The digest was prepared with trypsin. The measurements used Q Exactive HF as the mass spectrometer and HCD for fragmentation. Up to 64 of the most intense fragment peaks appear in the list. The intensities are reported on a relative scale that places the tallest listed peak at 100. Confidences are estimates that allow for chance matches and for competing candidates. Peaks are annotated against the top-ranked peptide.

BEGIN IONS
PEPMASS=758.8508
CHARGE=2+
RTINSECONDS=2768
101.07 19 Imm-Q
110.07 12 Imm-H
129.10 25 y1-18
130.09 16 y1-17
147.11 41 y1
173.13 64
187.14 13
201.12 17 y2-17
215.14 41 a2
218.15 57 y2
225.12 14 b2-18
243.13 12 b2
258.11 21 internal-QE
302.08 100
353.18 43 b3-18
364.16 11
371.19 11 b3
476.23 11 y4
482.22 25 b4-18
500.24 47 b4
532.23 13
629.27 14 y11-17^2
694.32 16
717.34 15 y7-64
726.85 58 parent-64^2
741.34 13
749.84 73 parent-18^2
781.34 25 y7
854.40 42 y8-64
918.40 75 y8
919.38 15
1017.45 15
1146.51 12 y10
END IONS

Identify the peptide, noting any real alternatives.
ELQEVHSAM(+15.99)EEAK, probability 99%